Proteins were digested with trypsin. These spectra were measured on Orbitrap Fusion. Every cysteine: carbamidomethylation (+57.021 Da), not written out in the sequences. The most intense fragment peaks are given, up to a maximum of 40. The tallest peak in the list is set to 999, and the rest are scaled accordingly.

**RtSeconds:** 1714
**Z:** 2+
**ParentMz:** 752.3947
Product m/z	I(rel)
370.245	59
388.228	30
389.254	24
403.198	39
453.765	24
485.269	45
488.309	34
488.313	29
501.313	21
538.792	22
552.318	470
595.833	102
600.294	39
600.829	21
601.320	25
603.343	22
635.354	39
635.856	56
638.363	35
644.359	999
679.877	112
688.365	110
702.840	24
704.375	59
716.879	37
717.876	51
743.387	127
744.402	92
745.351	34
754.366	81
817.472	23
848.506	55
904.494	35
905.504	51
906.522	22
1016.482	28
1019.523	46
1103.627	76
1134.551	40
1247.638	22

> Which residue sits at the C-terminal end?
It is lysine (K).

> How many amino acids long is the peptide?
14 residues long.

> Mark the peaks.
mz,ion
488.309,y4
603.343,y5
704.375,y6
817.472,y7
904.494,y8
1019.523,y9
1134.551,y10
1247.638,y11
688.365,y12++
716.879,y13++
370.245,b4
485.269,b5
600.294,b6
1016.482,b10
743.387,parent-H2O++

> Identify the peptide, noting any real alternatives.
AGKLDDSITDVIEK
Match probability: 99%
Competing matches: -

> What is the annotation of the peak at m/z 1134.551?
The annotation at m/z 1134.551 is y10, which stands for the last 10 residues (DDSITDVIEK), charge 1+.

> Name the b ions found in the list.
b4, b5, b6 and b10.

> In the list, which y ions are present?
y4, y5, y6, y7, y8, y9, y10, y11, y12 and y13.

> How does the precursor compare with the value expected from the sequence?
The computed m/z is 752.3987; the error is therefore -5.3 ppm.